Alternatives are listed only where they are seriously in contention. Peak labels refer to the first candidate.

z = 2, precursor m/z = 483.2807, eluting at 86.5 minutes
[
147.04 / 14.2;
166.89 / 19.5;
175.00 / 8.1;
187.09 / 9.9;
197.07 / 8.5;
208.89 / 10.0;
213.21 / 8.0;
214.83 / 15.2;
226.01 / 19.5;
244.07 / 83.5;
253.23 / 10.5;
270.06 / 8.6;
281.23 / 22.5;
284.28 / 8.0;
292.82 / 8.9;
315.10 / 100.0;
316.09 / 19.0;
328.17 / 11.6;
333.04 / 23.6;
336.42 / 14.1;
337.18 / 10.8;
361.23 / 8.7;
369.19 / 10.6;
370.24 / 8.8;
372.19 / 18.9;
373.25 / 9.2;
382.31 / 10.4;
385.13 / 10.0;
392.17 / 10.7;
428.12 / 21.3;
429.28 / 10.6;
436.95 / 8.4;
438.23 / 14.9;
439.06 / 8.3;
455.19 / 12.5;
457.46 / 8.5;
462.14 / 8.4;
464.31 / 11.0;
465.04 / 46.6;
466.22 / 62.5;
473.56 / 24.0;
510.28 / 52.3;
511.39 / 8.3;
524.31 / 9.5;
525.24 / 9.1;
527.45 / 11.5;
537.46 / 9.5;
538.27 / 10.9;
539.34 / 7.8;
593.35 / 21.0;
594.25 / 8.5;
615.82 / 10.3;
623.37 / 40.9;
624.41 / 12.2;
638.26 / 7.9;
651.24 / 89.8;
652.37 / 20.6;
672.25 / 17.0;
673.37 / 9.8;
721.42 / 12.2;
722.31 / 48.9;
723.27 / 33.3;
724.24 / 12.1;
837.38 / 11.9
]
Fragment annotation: 147.04 [y1] | 244.07 [y2] | 372.19 [y3] | 638.26 [y5] | 837.38 [y7] | 328.17 [b3] | 722.31 [b6] | 226.01 [y2-H2O]
Best match: QAKEHKPK
Reliability: good
Modifications: none
Formula: C42H72N14O12
Theoretical neutral mass: 964.5454 Da
Precursor mass error: +1.5 ppm
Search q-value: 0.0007
From protein: Serine hydroxymethyltransferase (glyA, Q8XA55)
Measured neutral mass: 964.547 Da
Order taken from the database: A2-K3, E4-H5

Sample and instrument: Organism of origin: Escherichia coli. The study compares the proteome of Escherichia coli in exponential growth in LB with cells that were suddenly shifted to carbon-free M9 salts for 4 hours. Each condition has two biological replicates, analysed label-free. The sample: material: cells. The proteins underwent trypsin digestion. Instrument: LTQ Orbitrap Elite, CID. Fragment tolerance: 0.5 m/z.